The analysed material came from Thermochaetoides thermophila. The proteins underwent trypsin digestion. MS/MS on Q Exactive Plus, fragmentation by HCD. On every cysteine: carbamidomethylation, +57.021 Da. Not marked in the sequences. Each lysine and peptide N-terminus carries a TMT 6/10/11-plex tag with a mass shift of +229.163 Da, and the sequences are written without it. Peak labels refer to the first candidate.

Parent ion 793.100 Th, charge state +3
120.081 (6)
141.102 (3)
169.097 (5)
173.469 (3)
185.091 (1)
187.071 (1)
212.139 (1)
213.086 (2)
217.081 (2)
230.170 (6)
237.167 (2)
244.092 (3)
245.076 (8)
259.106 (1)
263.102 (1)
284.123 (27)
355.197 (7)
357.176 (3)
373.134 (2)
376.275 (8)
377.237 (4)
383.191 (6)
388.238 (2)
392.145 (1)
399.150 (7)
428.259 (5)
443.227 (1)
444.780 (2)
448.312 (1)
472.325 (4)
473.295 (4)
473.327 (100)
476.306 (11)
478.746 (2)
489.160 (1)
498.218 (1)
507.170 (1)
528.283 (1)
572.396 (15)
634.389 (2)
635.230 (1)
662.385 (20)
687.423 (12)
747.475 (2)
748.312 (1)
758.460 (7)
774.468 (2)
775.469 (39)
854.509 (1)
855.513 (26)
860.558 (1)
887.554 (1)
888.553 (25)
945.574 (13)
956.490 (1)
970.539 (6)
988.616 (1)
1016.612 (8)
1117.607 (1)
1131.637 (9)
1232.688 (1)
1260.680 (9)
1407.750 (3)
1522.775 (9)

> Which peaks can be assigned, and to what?
376.275 = y1; 473.327 = y2; 237.167 = y2^2+; 572.396 = y3; 687.423 = y4; 758.460 = y5; 855.513 = y6; 428.259 = y6^2+; 970.539 = y7; 1117.607 = y8; 377.237 = b1; 476.306 = b2; 662.385 = b3; 775.469 = b4; 888.553 = b5; 945.574 = b6; 1016.612 = b7; 1131.637 = b8; 1260.680 = b9; 1407.750 = b10; 1522.775 = b11; 448.312 = a2; 634.389 = a3; 747.475 = a4; 860.558 = a5; 988.616 = a7; 1232.688 = a9; 141.102 = internal PA-CO; 169.097 = internal PA; 185.091 = internal DP-CO; 187.071 = internal AD; 213.086 = internal DP; 217.081 = internal DE-CO; 244.092 = internal GAD; 245.076 = internal DE; 263.102 = internal FD; 284.123 = internal DPA; 357.176 = internal LGAD; 373.134 = internal GADE; 383.191 = internal PADV; 392.145 = internal DEF; 399.150 = internal DPAD; 507.170 = internal DEFD; 120.081 = immonium F; 230.170 = tag ion

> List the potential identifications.
FVWLLGADEFDPADVPK, 99%